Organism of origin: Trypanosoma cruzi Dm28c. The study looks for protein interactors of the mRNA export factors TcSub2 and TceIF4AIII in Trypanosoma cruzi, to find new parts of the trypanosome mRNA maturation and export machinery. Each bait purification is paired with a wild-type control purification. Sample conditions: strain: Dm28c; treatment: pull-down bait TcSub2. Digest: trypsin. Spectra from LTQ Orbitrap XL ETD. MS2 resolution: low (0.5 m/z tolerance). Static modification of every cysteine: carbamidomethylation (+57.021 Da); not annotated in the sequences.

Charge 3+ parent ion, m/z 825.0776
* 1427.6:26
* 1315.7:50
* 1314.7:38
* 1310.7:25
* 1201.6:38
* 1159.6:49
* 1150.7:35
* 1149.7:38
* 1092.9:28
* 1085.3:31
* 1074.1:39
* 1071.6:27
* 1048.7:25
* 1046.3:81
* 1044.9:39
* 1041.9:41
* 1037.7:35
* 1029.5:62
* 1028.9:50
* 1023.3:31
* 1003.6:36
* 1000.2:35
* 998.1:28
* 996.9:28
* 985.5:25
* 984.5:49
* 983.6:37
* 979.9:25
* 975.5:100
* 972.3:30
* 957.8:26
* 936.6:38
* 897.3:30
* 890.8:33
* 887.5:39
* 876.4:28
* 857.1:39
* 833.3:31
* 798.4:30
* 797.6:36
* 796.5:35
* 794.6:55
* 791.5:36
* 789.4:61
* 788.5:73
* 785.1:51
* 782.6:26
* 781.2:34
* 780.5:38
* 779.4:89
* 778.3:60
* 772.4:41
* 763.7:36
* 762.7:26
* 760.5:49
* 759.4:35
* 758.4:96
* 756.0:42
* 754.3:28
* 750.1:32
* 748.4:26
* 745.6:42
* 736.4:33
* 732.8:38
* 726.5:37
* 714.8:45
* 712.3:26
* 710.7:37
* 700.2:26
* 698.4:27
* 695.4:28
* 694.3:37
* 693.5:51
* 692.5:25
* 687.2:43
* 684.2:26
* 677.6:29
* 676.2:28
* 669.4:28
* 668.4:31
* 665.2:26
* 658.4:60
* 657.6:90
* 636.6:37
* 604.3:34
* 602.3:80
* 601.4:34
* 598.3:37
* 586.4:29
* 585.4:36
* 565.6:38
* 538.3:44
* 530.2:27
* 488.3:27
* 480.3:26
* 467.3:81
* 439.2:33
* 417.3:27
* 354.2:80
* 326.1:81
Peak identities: 417.3 (y3+ +IER), 488.3 (y4+ +A), 602.3 (y5+ +N), 758.4 (y7+ +GV), 975.5 (y9+ +CG), 1159.6 (y11+ +IA), 736.4 (y14++ +QAI), 772.4 (y15++ +A), 601.4 (b12++), 1314.7 (b13+ +I), 1427.6 (b14+ +I), 750.1 (b15++ +A), 936.6 (b19++), 1201.6 (b12+ or y23++), 759.4 (y7+ isotope)
Peptide call: AGISEENMVAQAIIACGGVNAIER (high, 90%)
Elemental formula: C102H173N31O36S2; Theoretical neutral mass: 2472.2101 Da; Explained intensity: 17%; Cleavages seen: 10 of 23; Protein match: Importin subunit alpha (TCDM_01484, V5B924); Protein's organism: Trypanosoma cruzi; Residues the ladder does not order: A1-V9, Q11-A12, C16-G17, G18-V19, I22-R24